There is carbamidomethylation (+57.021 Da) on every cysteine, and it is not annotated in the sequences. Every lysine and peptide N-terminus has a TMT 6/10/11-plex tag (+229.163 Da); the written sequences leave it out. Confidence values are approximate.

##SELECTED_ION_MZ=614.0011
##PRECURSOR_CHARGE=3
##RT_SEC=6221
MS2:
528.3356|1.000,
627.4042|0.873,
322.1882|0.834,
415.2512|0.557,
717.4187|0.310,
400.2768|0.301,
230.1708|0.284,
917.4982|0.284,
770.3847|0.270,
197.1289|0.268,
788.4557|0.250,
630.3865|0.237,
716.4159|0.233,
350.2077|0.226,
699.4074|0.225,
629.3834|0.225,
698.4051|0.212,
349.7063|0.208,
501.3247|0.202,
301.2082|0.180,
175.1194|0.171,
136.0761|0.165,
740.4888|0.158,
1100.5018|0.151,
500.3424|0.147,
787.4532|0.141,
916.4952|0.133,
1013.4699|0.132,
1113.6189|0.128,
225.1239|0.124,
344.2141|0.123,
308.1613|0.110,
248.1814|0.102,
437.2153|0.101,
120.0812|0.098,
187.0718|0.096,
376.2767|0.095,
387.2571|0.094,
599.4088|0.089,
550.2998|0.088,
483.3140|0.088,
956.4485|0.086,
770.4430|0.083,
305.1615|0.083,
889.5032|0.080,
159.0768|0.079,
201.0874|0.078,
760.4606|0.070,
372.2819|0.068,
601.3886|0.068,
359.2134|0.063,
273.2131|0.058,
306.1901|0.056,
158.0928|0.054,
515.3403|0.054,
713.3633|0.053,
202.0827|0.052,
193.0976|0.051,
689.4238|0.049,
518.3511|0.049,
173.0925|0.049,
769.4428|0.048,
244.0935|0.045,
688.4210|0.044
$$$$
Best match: NALVLSGGEGYIDFR - very strong, 99%
Elemental formula: C80[13C]4H131N20[15N]O25 | Calculated monoisotopic mass: 1838.9730 Da | Precursor mass error: +4.6 ppm | Order not fixed by the main ion series: G8-E9
What each peak is:
175.1194 y1 +R
322.1882 y2 +F
437.2153 y3 +D
550.2998 y4 +I
713.3633 y5 +Y
770.3847 y6 +G
956.4485 y8 +GE
1013.4699 y9 +G
1100.5018 y10 +S
344.2141 b1 +N
415.2512 b2 +A
528.3356 b3 +L
627.4042 b4 +V
740.4888 b5 +L
158.0928 y1-NH3
305.1615 y2-NH3
387.2571 a2
500.3424 a3
599.4088 a4
159.0768 internal GE-CO
187.0718 internal GE
202.0827 internal SGG
244.0935 internal GGE
120.0812 F immonium
136.0761 Y immonium
230.1708 tag ion

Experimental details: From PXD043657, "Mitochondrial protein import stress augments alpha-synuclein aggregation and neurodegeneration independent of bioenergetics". The sample material stems from Mus musculus. Sample details: material: spinal cord, Triton X-100 insoluble fraction; extract: 0.5% Triton X-100 insoluble fraction. The peptides come from proteins digested with trypsin. Which instrument? Orbitrap Fusion Lumos.